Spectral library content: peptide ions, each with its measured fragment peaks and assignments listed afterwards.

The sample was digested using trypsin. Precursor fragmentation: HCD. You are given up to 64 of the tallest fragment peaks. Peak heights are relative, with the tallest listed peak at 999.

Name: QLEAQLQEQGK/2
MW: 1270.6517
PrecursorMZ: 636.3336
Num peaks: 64
129.1021 97 y1-H2O
136.0615 999
147.1125 69 y1
148.5094 93
175.1189 61
178.3141 209
178.3207 461
186.1234 61 y2-H2O
196.1441 157
197.1280 364
200.1026 132 internal-AQ
201.0863 53 internal-EA
204.1338 318 y2
214.1545 502 a2
224.1389 199 b2-H2O
225.1230 258 b2-NH3
242.1495 295 b2
258.1079 51 internal-QE
289.0216 169
311.1346 78 internal-EAQ-H2O
314.1814 69 y3-H2O
315.1658 121 y3-NH3
326.1706 70
329.1450 69 internal-EAQ
332.1924 251 y3
353.1816 111 b3-H2O
354.1655 369 b3-NH3
371.1921 117 b3
416.1227 52
424.2187 110 b4-H2O
425.2029 165 b4-NH3
442.2299 79 b4
443.2252 129 y4-H2O
461.2352 278 y4
552.2767 126 b5-H2O
553.2606 98 b5-NH3
570.2869 67 b5
571.2828 97 y5-H2O
572.2667 176 y5-NH3
589.2933 399 y5
596.2625 52
618.3225 63
618.8141 101
627.3270 959 prec-H2O(2+)
628.2631 51
665.3616 90 b6-H2O
693.2803 68
702.3774 611 y6
744.4227 56
793.4199 110 b7-H2O
812.4240 87 y7-H2O
813.4083 179 y7-NH3
830.4352 262 y7
843.4940 53
884.4476 56 y8-NH3
897.3692 104
901.4722 535 y8
922.4621 118 b8-H2O
956.4669 60
1012.5039 114 y9-H2O
1013.4928 102 y9-NH3
1030.5148 847 y9
1050.5193 76 b9-H2O
1143.6012 101 y10
Chance of being right: 99%

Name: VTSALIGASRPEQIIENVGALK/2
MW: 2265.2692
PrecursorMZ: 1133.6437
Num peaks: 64
178.3188 552
228.1339 114 internal-VGA
260.1965 388 y2
331.2337 283 y3
341.1817 164 b4-H2O
359.1920 171 b4
373.2076 179 internal-TSAL
388.2551 999 y4
444.2814 104 a5
454.2657 186 b5-H2O
472.2762 425 b5
486.2922 98
487.3237 336 y5
567.3495 122 b6-H2O
585.3601 173 b6
601.3661 539 y6
655.8564 145 b13(2+)
712.3984 348 b14(2+)
730.4083 389 y7
768.9410 122 b15(2+)
833.4608 198 b16(2+)
841.4628 194 y16(2+)
843.4919 264 y8
890.4825 316 b17(2+)
898.0053 104 y17(2+)
940.0164 459 b18(2+)
952.5182 102
954.5434 98 y18(2+)
956.5511 655 b10
960.0140 129 b19-NH3(2+)
968.5270 274 b19(2+)
990.5666 109
995.5339 126 b20-NH3(2+)
1004.0460 213 b20(2+)
1033.5825 225 y20(2+)
1060.5869 99 b21(2+)
1084.1055 96 y21(2+)
1084.6237 127
1111.6265 131
1116.1222 109
1124.6346 484 prec-H2O(2+)
1125.1326 861 prec-NH3(2+)
1182.6448 365 b12
1195.6038 122
1294.6714 150
1310.7202 631
1351.6925 149
1395.7936 109 a14
1408.7719 190
1422.7306 144
1423.7847 567 b14
1508.8748 177 a15
1535.8151 137
1536.8658 756 b15
1553.8563 177 y14
1624.8965 104 y15
1664.8939 185 y16-NH3
1665.9097 882 b16
1681.9178 497 y16
1779.9545 539 b17
1795.0021 229 y17
1851.0253 296 a18
1879.0214 746 b18
1936.0417 256 b19
Chance of being right: 99%